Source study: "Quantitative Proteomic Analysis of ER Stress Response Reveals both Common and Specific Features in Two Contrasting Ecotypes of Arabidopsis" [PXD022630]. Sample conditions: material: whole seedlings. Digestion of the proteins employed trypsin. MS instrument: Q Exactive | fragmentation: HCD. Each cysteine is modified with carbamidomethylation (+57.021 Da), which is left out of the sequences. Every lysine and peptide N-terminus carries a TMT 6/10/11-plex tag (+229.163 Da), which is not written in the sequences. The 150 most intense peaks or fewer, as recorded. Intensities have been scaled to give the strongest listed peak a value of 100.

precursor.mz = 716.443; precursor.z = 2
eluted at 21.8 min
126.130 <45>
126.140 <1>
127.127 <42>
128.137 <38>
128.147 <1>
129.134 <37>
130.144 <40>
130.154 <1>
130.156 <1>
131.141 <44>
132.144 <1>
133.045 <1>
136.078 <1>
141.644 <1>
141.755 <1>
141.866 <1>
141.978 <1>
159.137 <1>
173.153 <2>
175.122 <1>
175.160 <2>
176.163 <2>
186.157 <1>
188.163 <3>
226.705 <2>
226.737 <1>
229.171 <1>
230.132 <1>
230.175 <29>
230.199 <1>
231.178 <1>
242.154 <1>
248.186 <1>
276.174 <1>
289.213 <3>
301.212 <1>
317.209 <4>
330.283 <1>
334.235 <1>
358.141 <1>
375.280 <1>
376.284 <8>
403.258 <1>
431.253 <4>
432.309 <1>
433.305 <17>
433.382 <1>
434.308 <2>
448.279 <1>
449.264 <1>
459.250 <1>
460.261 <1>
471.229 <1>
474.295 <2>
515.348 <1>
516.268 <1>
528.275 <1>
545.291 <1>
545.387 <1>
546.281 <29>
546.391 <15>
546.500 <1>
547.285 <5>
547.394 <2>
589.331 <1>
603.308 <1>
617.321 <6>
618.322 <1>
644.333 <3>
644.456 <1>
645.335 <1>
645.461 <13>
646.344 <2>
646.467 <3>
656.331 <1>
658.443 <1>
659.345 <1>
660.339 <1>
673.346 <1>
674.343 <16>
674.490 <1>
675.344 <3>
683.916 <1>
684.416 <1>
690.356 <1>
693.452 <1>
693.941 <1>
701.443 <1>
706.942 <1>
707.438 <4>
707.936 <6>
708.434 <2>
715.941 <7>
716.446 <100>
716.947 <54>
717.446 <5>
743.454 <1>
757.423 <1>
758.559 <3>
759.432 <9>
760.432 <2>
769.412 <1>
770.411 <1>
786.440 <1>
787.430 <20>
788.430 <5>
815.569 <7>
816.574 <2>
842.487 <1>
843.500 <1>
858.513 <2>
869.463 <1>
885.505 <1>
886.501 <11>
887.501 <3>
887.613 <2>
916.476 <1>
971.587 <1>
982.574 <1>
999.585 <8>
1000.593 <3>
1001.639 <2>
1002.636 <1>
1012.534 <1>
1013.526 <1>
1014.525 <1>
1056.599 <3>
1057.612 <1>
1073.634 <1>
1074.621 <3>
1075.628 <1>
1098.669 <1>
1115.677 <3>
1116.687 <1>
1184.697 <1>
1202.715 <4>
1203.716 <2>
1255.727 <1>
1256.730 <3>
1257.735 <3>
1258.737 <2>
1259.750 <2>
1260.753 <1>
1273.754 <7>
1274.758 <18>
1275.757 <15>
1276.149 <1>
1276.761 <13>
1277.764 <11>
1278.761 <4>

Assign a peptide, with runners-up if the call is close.
SNDAGIVLGK, very high

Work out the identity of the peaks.
y1 +K (376.284), y2 +G (433.305), y3 +L (546.391), y4 +V (645.461), y6 +GI (815.569), y8 +DA (1001.639), y9 +N (1115.677), b1 +S (317.209), b2 +N (431.253), b3 +D (546.281), b4 +A (617.321), b5 +G (674.343), b6 +I (787.430), b7 +V (886.501), b8 +L (999.585), b9 +G (1056.599), b3-H2O (528.275), b5-H2O (656.331), b6-H2O (769.412), a1 (289.213), a2 (403.258), a4 (589.331), a5 (646.344), a6 (759.432), a7 (858.513), a8 (971.587), p-H2O++ (707.438), p-NH3++ (707.936), p++ (716.446), AGI internal (242.154), NDAG internal (358.141), tag ion (230.175), reporter ion (126.130), reporter ion (127.127), reporter ion (128.137), reporter ion (129.134), reporter ion (130.144), reporter ion (131.141), reporter ion 13C (132.144), tag ion 13C (231.178), y2 13C (434.308), b3 13C (547.285), y3 13C (547.394), b4 13C (618.322), y4 13C (646.467), b5 13C (675.344), p-NH3++ 13C (708.434), p++ 13C (716.947), p++ 13C2 (717.446), a6 13C (760.432), b6 13C (788.430), y6 13C (816.574), b7 13C (887.501), b8 13C (1000.593), y8 13C (1002.636), b9 13C (1057.612), y9 13C (1116.687)

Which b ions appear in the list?
b1, b2, b3, b4, b5, b6, b7, b8 and b9.

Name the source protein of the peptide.
2-isopropylmalate synthase 1, chloroplastic (IPMS1, Q9LPR4), residues 419 to 428 (not unique: other genes encoding it, 7).